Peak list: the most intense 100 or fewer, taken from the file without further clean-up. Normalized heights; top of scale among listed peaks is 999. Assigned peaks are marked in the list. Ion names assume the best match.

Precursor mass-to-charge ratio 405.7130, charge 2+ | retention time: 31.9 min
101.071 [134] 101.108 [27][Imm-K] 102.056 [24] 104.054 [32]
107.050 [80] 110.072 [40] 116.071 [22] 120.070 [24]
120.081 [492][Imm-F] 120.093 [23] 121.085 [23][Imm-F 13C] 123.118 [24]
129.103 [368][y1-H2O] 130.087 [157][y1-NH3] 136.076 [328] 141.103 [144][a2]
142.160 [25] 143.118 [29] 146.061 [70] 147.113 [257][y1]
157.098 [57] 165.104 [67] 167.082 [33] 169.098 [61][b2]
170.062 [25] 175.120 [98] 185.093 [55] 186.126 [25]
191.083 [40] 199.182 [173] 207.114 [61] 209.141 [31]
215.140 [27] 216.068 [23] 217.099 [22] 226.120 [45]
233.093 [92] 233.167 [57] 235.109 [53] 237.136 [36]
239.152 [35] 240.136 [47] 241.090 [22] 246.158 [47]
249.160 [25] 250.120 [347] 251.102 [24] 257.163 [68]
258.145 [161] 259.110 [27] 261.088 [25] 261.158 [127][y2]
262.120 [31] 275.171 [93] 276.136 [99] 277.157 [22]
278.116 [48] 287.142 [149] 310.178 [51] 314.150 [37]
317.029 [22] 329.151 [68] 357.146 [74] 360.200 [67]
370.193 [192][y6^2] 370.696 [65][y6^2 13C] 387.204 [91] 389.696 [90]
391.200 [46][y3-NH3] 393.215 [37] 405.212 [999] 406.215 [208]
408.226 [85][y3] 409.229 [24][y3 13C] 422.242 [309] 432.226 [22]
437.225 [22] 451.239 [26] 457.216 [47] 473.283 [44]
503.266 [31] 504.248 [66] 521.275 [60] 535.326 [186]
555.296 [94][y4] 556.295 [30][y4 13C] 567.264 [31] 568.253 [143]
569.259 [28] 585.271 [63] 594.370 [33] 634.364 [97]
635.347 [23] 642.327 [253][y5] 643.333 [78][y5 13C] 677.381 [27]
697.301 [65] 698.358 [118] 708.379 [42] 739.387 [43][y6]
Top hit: APSFFNK [0.99]
Modified residues: none
Molecular formula: C39H55N9O10
Precursor error: +5.2 ppm
Explained intensity: 29%
Bonds covered: 6 of 6
Source protein: Uncharacterized protein YNR040W (YNR040W, P53736)
Protein's organism: Saccharomyces cerevisiae
Precursor neutral mass: 809.411 Da

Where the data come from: The sample originates from Saccharomyces cerevisiae. Experimental condition: material: mitochondria; genotype: fmp40 deletion; method: Orbitrap Exploris 480, DDA positive mode. Digestion: trypsin. Method used for fragmentation: HCD.